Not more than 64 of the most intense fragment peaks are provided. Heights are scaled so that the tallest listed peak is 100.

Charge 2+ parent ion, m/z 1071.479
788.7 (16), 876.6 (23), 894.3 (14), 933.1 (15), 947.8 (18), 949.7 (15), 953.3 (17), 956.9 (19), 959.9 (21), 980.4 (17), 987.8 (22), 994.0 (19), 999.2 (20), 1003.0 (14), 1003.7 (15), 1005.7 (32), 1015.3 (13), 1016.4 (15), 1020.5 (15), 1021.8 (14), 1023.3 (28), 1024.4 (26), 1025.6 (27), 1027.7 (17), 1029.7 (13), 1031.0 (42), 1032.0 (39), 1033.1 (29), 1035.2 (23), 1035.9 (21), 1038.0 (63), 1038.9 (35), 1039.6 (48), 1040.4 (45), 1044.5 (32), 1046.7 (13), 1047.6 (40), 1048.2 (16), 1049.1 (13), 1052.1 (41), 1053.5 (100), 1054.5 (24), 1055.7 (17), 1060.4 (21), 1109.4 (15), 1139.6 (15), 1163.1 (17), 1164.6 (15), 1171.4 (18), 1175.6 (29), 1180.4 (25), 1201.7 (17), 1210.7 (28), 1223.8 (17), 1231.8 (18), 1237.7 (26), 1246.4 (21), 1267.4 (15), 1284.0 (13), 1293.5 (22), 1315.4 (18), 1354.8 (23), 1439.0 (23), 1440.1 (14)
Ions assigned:
- y(9), 876.6
Suggested sequence: ISQDM(+15.99)LSQM(+15.99)EAGLQSDGGSR
Posterior probability: 90%
Modifications: oxidation on M5 and oxidation on M9 | Molecular formula: C83H140N26O36S2 | Share of listed intensity explained: 2% | Cleavages seen: 1 of 19 | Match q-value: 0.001 | Protein: Phosphotransferase (SELMODRAFT_117919, D8SIL4) | Position in protein: 30-49 | Taxon: Selaginella moellendorffii | Order not shown by the fragments: I1-A11, G12-R20

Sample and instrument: Organism: Selaginella moellendorffii. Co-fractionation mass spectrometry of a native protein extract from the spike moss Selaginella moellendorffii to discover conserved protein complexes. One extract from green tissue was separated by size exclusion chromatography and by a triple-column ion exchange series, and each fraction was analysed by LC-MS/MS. Experimental condition: run type: fraction series; material: green tissue; extract: native protein extract, size exclusion chromatography; fraction: SEC fraction 05. Digestion enzyme: trypsin. Acquisition was done on Orbitrap Fusion Lumos. Fragment masses are of low resolution, good to about 0.5 m/z.